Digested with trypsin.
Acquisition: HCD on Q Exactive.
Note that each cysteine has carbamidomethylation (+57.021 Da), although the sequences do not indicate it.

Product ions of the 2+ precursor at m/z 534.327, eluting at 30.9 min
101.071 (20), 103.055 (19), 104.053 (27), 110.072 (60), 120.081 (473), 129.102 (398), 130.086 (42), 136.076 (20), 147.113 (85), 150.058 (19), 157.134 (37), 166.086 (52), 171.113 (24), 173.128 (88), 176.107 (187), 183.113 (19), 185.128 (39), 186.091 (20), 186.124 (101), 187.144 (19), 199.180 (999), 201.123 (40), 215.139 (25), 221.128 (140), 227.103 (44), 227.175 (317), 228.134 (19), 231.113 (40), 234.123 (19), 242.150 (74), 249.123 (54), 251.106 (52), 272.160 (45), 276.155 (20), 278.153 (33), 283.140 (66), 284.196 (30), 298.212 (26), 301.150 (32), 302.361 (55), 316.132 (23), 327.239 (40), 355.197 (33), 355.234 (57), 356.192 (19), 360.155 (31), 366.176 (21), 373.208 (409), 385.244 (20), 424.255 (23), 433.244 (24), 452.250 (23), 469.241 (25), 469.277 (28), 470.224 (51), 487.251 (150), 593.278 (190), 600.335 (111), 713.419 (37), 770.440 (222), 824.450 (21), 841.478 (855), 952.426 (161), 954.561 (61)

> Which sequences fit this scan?
LIAGLLNPEK (confident)

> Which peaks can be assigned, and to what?
199.18 → a2
841.48 → y8
373.21 → y3
129.10 → y1-H2O
227.18 → b2
770.44 → y7
487.25 → y4
600.34 → y5
147.11 → y1
242.15 → internal IAG
954.56 → y9
355.23 → b4
470.22 → y4-NH3
227.10 → internal PE
130.09 → y1-NH3
327.24 → a4
185.13 → internal IA
713.42 → y6
157.13 → internal IA-CO
355.20 → y3-H2O
284.20 → internal GLL
298.21 → b3
469.24 → y4-H2O
171.11 → internal GL
824.45 → y8-NH3
276.16 → y2
228.13 → internal LN

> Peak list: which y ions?
y1, y2, y3, y4, y5, y6, y7, y8 and y9.

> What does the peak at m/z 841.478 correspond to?
The ion at m/z 841.478 is y8, corresponding to the last 8 residues (AGLLNPEK), charge 1+.